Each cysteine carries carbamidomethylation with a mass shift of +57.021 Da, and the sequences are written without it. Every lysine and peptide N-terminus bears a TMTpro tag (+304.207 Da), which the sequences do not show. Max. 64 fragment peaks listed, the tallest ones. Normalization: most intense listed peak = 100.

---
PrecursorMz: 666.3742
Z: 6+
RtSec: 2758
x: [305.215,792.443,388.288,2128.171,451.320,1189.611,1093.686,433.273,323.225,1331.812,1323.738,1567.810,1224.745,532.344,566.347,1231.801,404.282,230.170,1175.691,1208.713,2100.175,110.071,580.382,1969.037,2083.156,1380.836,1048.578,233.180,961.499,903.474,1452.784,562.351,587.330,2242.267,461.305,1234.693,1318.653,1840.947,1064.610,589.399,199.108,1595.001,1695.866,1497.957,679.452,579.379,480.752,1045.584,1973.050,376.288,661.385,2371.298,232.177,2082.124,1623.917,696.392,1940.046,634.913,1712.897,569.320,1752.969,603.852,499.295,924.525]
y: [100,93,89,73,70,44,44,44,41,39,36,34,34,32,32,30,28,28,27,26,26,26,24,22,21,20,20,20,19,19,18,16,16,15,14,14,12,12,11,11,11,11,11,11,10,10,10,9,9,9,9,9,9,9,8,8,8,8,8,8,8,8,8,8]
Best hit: QVEKN(deam)DEDQKIEQDGVKPEDK
Certainty: 99%
Mods: deamidation on N5
Formula: C142[13C]35H291N33[15N]10O58
Mass error: -0.1 ppm
Matched intensity: 50%
Bond coverage: 18 of 20
Protein: Neuromodulin (Gap43, P07936)
Protein's organism: Rattus norvegicus
Measured neutral mass: 3992.202 Da
Peak assignments: 451.320 y1 +K; 566.347 y2 +D; 792.443 y4 +PE; 1224.745 y5 +K; 1380.836 y7 +GV; 499.295 y8+++ +D; 1623.917 y9 +Q; 1752.969 y10 +E; 433.273 b1 +Q; 532.344 b2 +V; 661.385 b3 +E; 1093.686 b4 +K; 1208.713 b5 +N(deam); 1323.738 b6 +D; 1452.784 b7 +E; 1567.810 b8 +D; 1695.866 b9 +Q; 2128.171 b10 +K; 924.525 y11-H2O++; 2100.175 a10; 562.351 internal EK; 589.399 internal GVK; 305.215 cleaved tag

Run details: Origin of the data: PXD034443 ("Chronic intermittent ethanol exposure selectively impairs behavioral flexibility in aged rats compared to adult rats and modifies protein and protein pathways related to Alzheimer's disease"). The sample comes from Rattus norvegicus. Conditions of this sample: material: hippocampus; time: aged (70 weeks old at start); tmt mix: ethanol gavage and water gavage rats; fraction: 18. Cleavage enzyme: trypsin. Data acquired on Q Exactive HF.